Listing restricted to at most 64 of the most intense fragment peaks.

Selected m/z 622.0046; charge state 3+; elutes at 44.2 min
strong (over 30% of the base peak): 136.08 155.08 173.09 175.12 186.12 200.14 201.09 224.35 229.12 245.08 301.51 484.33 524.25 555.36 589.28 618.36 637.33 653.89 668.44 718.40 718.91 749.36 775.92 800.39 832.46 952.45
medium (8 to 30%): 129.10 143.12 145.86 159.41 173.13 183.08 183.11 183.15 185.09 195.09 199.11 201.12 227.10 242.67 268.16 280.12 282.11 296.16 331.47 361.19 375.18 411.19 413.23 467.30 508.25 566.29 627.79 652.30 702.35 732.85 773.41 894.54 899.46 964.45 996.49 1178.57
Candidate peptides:
- EALDEAARNPELAPLVR | 99%
Precursor mass error: +3.7 ppm | Intensity explained: 52% | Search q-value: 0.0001 | Precursor neutral mass: 1862.992 Da
Assignments: y1 = 175.12 | y4 = 484.33 | y4²⁺ = 242.67 | y5 = 555.36 | y6 = 668.44 | y8 = 894.54 | y11²⁺ = 618.36 | y12²⁺ = 653.89 | y13²⁺ = 718.40 | y14²⁺ = 775.92 | y15²⁺ = 832.46 | b2 = 201.09 | y4-NH3 = 467.30 | b2-H2O = 183.08 | b3-H2O = 296.16 | b4-H2O = 411.19 | b9-H2O = 952.45 | a2 = 173.09 | PE-CO internal = 199.11 | LD-CO internal = 201.12 | PE internal = 227.10 | LD internal = 229.12 | DE internal = 245.08 | y13²⁺ M+1 = 718.91

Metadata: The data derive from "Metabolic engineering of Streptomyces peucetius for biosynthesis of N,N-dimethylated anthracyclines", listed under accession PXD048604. Sample from Streptomyces peucetius subsp. caesius. Protein digestion was performed with trypsin. Peptides were fragmented with HCD and the spectra were recorded on Q Exactive HF.